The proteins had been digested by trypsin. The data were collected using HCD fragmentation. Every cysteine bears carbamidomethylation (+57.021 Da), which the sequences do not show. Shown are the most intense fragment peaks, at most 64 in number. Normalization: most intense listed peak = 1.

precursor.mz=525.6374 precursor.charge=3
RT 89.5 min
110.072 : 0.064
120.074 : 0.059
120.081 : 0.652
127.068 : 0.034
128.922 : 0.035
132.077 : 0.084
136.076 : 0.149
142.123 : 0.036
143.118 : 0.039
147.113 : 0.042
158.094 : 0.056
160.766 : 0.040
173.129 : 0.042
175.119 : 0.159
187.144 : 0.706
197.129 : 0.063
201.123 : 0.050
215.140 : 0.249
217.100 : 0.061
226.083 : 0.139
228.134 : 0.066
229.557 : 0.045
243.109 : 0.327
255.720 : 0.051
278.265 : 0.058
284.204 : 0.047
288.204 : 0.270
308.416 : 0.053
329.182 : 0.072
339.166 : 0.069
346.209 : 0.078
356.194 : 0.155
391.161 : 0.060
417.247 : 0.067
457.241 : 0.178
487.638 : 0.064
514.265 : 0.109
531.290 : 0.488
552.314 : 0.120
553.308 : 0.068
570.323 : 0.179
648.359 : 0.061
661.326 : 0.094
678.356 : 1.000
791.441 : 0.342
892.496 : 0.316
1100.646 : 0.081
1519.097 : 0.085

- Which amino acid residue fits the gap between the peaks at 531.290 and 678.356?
  Spacing 147.066 -> phenylalanine (F), residue mass 147.068.

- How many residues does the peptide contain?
  13 amino acid residues.

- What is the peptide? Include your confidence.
  TLNQLLTIFNELR - 99%

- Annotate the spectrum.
  175.12: y1 | 288.20: y2 | 417.25: y3 | 531.29: y4 | 678.36: y5 | 791.44: y6 | 892.50: y7 | 215.14: b2 | 329.18: b3 | 457.24: b4 | 570.32: b5 | 158.09: y1-NH3 | 514.27: y4-NH3 | 661.33: y5-NH3 | 1100.65: y9-H2O | 197.13: b2-H2O | 552.31: b5-H2O | 187.14: a2 | 228.13: internal LN | 243.11: internal NQ | 356.19: internal LNQ | 391.16: internal FNE | 120.08: imm(F)

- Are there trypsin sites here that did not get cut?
  Zero missed sites.

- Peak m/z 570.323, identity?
  The ion b5 gives the peak at m/z 570.323; it corresponds to the first 5 residues (TLNQL), charge 1+.

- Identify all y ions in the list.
  y1, y2, y3, y4, y5, y6 and y7.

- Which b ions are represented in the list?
  b2, b3, b4 and b5.